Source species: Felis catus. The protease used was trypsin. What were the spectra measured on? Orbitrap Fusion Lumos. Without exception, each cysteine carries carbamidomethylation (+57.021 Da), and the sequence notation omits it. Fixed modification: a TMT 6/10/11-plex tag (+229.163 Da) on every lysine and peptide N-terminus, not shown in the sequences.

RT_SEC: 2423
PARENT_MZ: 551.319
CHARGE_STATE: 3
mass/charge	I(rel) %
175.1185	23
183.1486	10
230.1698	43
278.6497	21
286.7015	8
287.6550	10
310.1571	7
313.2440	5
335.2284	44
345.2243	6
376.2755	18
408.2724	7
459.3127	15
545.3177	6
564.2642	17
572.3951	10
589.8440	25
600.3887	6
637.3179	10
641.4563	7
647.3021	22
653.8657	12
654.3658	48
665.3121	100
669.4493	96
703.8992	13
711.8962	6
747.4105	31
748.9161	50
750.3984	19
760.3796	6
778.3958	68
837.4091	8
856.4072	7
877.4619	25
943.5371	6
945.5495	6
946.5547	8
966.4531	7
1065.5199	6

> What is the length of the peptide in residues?
Number of residues: 10.

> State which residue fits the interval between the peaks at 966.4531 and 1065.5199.
The residue matching the gap of 99.0668 is valine (V), residue mass 99.0684.

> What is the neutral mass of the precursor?
It comes to 1650.935 Da, via (m/z − 1.00728) × 3.

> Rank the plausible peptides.
KVESFEEVAR
Conf.: 99%

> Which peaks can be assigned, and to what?
* 175.1185 = y1
* 230.1698 = whole tag
* 345.2243 = y3
* 408.2724 = b3^2+
* 545.3177 = prec-18^3+
* 589.8440 = b6^2+
* 654.3658 = b7^2+
* 703.8992 = b8^2+
* 837.4091 = y7
* 966.4531 = y8
* 1065.5199 = y9

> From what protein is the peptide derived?
D-amino-acid oxidase (DAO, A0ABI8ACL7), residues 163 to 172.

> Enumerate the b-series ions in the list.
b3, b6, b7 and b8.